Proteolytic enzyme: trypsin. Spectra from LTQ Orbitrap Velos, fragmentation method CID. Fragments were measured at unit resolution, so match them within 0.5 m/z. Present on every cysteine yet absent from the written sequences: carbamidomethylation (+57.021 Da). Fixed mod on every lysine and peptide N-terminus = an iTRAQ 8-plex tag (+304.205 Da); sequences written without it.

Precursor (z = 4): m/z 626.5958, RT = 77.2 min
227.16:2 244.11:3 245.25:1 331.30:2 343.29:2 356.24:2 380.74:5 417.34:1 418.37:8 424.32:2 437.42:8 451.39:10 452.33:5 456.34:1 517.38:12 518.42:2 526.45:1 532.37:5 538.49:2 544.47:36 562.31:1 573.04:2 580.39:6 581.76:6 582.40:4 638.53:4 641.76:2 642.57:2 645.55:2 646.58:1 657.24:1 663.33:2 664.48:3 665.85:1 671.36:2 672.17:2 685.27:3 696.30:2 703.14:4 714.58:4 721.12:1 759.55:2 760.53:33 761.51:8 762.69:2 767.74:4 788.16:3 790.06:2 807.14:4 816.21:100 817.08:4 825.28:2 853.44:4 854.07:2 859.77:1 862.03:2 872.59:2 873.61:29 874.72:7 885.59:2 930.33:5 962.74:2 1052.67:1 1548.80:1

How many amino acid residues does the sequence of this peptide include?
16 amino acid residues.

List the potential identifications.
LVQDLPEELVHAGW(diox)EK, probability 90%

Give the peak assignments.
451.39  y1
580.39  y2
532.37  y6(2+)
638.53  y8(2+)
703.14  y9(2+)
767.74  y10(2+)
816.21  y11(2+)
544.47  y11(3+)
872.59  y12(2+)
930.33  y13(2+)
418.37  b1
517.38  b2
645.55  b3
760.53  b4
380.74  b4(2+)
873.61  b5
437.42  b5(2+)
853.44  b13(2+)
807.14  y11-H2O(2+)
518.42  b2+i
761.51  b4+i
874.72  b5+i

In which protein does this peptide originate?
mRNA (2'-O-methyladenosine-N(6)-)-methyltransferase (Pcif1, A6JXC6, Rattus norvegicus), residues 36 to 51.

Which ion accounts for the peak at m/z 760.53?
The signal at m/z 760.53 corresponds to b4, namely the first 4 residues (LVQD), charge 1+.